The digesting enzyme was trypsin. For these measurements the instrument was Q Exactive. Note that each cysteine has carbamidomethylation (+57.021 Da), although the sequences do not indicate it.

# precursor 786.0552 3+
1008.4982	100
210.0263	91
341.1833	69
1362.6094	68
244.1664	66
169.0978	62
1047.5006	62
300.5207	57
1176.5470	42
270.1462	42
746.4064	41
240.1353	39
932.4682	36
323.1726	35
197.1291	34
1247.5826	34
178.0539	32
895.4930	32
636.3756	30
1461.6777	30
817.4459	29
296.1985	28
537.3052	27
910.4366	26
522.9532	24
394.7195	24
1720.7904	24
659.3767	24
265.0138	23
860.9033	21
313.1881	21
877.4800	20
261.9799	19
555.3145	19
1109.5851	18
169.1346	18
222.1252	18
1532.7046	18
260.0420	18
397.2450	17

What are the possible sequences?
APATPVVTSAVDAEDDASSEAKPK
Posterior probability: 0.99
Lower-ranked matches: nothing close

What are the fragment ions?
169.0978 → b(2)+
169.1346 → internal PV-CO
197.1291 → internal PV
222.1252 → b(3)-H2O+
240.1353 → b(3)+
244.1664 → y(2)+
270.1462 → internal PAT
296.1985 → internal PVV
313.1881 → a(4)+
323.1726 → b(4)-H2O+
341.1833 → b(4)+
397.2450 → internal TPVV
537.3052 → b(6)+
555.3145 → y(5)-NH3+
636.3756 → b(7)+
659.3767 → y(6)+
746.4064 → y(7)+
817.4459 → y(8)+
860.9033 → y(17)++
877.4800 → b(10)-H2O+
895.4930 → b(10)+
910.4366 → y(18)++
932.4682 → y(9)+
1008.4982 → y(20)++
1047.5006 → y(10)+
1109.5851 → b(12)+
1176.5470 → y(11)+
1247.5826 → y(12)+
1362.6094 → y(13)+
1461.6777 → y(14)+
1532.7046 → y(15)+
1720.7904 → y(17)+

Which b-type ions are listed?
b2, b3, b4, b6, b7, b10 and b12.

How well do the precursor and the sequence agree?
The calculated m/z equals 786.0553; accordingly, the error equals -0.2 ppm.